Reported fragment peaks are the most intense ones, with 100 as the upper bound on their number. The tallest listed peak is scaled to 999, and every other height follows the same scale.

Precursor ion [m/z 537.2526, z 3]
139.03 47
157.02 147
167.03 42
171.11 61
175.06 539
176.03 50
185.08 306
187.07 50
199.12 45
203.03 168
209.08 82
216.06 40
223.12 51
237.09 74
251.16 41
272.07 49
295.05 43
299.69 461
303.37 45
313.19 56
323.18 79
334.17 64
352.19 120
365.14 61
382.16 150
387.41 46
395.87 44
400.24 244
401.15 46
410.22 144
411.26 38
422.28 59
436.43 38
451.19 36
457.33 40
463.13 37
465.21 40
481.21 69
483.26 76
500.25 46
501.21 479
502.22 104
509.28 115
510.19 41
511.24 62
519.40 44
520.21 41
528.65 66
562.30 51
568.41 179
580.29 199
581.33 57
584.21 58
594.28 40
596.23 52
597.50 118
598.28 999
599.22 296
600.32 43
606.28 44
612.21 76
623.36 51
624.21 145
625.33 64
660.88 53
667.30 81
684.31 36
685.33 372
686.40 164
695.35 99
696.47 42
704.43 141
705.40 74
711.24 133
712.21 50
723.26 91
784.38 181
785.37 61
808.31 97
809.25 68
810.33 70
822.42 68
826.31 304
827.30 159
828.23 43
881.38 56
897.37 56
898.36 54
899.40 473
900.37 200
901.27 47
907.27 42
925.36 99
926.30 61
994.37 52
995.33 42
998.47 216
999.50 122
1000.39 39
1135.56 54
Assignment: DSSGQHVDVSPTSQR(+10), probability 99%
Calculated monoisotopic mass: 1608.7367 Da | Share of listed intensity explained: 69% | Source protein: Aconitate hydratase, mitochondrial (ACO2, Q99798) | Residues: 550-564 | Neutral mass: 1608.736 Da | Residues the ladder does not order: D1-S2, G4-Q5
Interpreted peaks: y2++ = 157.02 | a2+ = 175.06 | y1+ = 185.08 | b2+ = 203.03 | b3-H2O+ = 272.07 | y5++ = 299.69 | y2+ = 313.19 | y3-H2O+ = 382.16 | y3+ = 400.24 | y3+ 13C = 401.15 | b9++ = 463.13 | y4-H2O+ = 483.26 | y4+ = 501.21 | y4+ 13C = 502.22 | y10++ = 568.41 | y5-H2O+ = 580.29 | y5+ = 598.28 | y5+ 13C = 599.22 | b6+ = 612.21 | y12++ = 660.88 | y6-H2O+ = 667.30 | y6+ = 685.33 | y6+ 13C = 686.40 | y13-H2O++ = 695.35 | y13++ or b14-H2O++ = 704.43 | b7+ = 711.24 | b7+ 13C = 712.21 | y7+ = 784.38 | y7+ 13C = 785.37 | b8-H2O+ = 808.31 | b8+ = 826.31 | b8+ 13C = 827.30 | y8+ = 899.40 | y8+ 13C = 900.37 | b9+ = 925.36 | b9+ 13C = 926.30 | b10-H2O+ = 994.37 | y9+ = 998.47 | y9+ 13C = 999.50 | y10+ = 1135.56

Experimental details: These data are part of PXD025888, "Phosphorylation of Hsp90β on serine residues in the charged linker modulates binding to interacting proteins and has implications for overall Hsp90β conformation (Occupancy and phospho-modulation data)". In terms of species, the sample is from Homo sapiens. MS instrument: Orbitrap Fusion. Expect fragment mass errors of up to 0.5 m/z.